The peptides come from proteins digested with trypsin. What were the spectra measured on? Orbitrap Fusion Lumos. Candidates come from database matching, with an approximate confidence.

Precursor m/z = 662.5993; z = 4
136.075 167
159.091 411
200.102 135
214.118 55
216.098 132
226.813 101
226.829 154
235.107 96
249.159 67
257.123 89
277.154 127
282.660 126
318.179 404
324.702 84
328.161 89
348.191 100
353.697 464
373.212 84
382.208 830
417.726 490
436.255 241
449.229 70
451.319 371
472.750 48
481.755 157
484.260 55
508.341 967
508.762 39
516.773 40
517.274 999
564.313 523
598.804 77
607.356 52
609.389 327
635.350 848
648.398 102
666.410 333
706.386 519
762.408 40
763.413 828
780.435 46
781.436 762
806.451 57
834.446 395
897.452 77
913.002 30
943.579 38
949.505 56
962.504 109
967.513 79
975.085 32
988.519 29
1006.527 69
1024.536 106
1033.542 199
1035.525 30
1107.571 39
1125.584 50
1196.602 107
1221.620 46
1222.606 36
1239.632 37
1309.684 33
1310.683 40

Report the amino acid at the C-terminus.
Lysine, i.e. K.

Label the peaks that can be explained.
- 136.075: immonium Y
- 159.091: immonium W
- 200.102: internal-QA
- 214.118: internal-VN
- 216.098: internal-NT
- 235.107: internal-AY
- 249.159: internal-YL-CO
- 257.123: internal-GAQ
- 277.154: internal-YL
- 324.702: y(4)-H2O(2+)
- 328.161: internal-QAAG
- 348.191: internal-AYL
- 436.255: b(1)
- 451.319: y(1)
- 484.260: y(6)(2+)
- 508.341: y(2)
- 564.313: b(2)
- 607.356: a(3)
- 609.389: y(3)
- 635.350: b(3)
- 648.398: y(4)-H2O
- 666.410: y(4)
- 706.386: b(4)
- 763.413: b(5)
- 781.436: y(5)
- 806.451: a(6)
- 834.446: b(6)
- 949.505: y(6)-H2O
- 962.504: b(7)
- 967.513: y(6)
- 1006.527: y(7)-H2O
- 1024.536: y(7)
- 1033.542: b(8)
- 1107.571: y(8)-H2O
- 1125.584: y(8)
- 1196.602: b(9)
- 1221.620: y(9)-H2O
- 1222.606: y(9)-NH3
- 1239.632: y(9)
- 1309.684: b(10)
- 1310.683: b(10) 13C

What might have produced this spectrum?
1. [TMTpro]-MQAAGAQAYLVNTGWN[Deamidated]GTGK[TMTpro]	99%